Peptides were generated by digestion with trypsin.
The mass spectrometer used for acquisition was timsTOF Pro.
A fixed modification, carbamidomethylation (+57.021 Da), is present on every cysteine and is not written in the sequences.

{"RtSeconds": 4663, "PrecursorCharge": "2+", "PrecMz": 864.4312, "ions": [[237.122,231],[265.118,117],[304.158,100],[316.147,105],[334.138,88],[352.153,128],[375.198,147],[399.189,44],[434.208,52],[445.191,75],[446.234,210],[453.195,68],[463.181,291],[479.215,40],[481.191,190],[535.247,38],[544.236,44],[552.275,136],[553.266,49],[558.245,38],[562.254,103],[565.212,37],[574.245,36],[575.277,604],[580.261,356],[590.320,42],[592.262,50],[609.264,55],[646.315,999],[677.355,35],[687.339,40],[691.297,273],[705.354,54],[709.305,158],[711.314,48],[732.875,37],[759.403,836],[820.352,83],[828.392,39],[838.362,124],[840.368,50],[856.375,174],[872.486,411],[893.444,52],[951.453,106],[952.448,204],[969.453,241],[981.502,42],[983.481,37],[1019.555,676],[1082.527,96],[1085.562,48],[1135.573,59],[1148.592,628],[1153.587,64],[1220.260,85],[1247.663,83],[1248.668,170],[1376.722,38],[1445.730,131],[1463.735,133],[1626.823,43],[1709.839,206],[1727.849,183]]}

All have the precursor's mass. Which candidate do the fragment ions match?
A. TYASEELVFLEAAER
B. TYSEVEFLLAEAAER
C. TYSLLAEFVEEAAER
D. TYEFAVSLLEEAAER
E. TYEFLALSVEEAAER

Choice B (TYSEVEFLLAEAAER).

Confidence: 99%
Ion assignments: a2 = 237.122; b2 = 265.118; y2 = 304.158; b3-H2O = 334.138; b3 = 352.153; y3 = 375.198; internal-SEVE = 445.191; y4 = 446.234; a4 = 453.195; b4-H2O = 463.181; internal-YSEV = 479.215; b4 = 481.191; y5-NH3 = 558.245; b5-H2O = 562.254; y5 = 575.277; b5 = 580.261; y6 = 646.315; b6-H2O = 691.297; b6 = 709.305; y7 = 759.403; b7-H2O = 838.362; b7 = 856.375; y8 = 872.486; b8-H2O = 951.453; b8 = 969.453; y9 = 1019.555; b9 = 1082.527; b10-H2O = 1135.573; y10 = 1148.592; b10 = 1153.587; y11 = 1247.663; y12 = 1376.722; y13-H2O = 1445.730; y13 = 1463.735; y14 = 1626.823; parent = 1727.849